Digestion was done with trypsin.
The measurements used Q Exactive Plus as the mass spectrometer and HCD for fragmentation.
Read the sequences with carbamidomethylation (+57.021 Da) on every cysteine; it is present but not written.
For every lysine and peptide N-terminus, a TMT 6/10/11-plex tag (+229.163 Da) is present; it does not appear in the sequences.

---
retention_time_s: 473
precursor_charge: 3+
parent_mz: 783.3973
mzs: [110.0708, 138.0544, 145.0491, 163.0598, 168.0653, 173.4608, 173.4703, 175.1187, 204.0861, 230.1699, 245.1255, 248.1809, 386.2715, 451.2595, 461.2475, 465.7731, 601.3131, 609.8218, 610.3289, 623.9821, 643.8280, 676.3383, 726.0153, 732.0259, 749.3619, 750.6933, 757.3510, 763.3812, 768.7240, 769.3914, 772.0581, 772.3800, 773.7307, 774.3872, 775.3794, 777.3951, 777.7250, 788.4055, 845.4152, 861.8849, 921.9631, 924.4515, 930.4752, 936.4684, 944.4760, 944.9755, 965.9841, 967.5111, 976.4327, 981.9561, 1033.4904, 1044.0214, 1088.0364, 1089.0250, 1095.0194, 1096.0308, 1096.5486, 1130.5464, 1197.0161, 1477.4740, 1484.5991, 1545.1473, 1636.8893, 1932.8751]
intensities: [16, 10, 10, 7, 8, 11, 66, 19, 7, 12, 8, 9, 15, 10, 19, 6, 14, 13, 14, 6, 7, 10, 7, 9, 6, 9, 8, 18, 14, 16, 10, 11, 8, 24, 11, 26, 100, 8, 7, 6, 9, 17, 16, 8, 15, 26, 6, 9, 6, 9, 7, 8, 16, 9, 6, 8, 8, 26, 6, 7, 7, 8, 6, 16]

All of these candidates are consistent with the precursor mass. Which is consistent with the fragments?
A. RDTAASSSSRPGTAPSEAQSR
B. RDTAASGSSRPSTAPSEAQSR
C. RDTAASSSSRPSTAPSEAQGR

RDTAASGSSRPSTAPSEAQSR, listed as B.

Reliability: 99%
Annotation:
m/z 175.12: y1
m/z 230.17: cleaved tag
m/z 245.13: y2-NH3
m/z 386.27: b1
m/z 461.25: y4
m/z 601.31: b10-NH3++
m/z 609.82: b10++
m/z 610.33: b10++ 13C
m/z 643.83: y12++
m/z 757.35: y7-NH3
m/z 774.39: y7
m/z 777.40: p-H2O+++
m/z 777.73: p-NH3+++
m/z 845.42: y8
m/z 924.45: y19++
m/z 944.48: b17++
m/z 944.98: b17++ 13C
m/z 981.96: y20++
m/z 1033.49: y10
m/z 1044.02: b19++
m/z 1130.55: y11